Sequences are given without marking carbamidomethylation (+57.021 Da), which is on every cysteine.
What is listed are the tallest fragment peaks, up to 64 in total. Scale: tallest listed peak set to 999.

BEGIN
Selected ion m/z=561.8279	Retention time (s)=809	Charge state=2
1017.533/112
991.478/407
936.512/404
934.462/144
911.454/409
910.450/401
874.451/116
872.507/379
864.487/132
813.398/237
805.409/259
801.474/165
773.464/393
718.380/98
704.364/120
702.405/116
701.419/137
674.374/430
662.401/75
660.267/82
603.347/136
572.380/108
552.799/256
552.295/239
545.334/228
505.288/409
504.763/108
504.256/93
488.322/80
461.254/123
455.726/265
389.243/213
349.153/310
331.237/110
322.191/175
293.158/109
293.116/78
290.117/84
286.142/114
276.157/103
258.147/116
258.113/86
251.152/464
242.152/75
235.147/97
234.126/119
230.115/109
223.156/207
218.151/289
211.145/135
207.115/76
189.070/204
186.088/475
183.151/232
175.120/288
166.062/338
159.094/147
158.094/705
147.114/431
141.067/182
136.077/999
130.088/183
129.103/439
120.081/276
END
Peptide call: IHAVLQWQK (99%)
Modified residues: none | Formula: C53H83N15O12 | Precursor error: +5.9 ppm | Share of listed intensity explained: 23% | Bond coverage: 6 of 8 | Source protein: ATP-dependent RNA helicase DDX24 (DDX24, Q9GZR7) | Protein positions: 252-260 | Species: Homo sapiens | Order not fixed by the main ion series: L5-Q6, W7-Q8
Assignments: 129.103 = y(1)-H2O, 130.088 = y(1)-NH3, 147.114 = y(1), 159.094 = imm(W), 223.156 = a(2), 251.152 = b(2), 258.147 = y(2)-NH3, 322.191 = b(3), 461.254 = y(3), 505.288 = y(8)^2, 662.401 = b(6), 702.405 = y(5), 801.474 = y(6), 872.507 = y(7)

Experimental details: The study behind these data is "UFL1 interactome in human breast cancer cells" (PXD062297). The sample material stems from Homo sapiens. The study seeks binding partners of UFL1 in breast cancer cells. Flag-tagged UFL1 was pulled down from MG132-treated MDA-MB-231 cells and co-precipitated proteins identified by mass spectrometry. Conditions of this sample: strain: MDA-MB-231; material: cells; genotype: stable expression of Flag-UFL1; treatment: MG132; anti-Flag pull-down of Flag-UFL1; time: 6 h MG132; extract: anti-Flag immunoprecipitate, in-gel tryptic digest. Proteolysis was carried out with trypsin. Instrument: Q Exactive (fragmentation by HCD).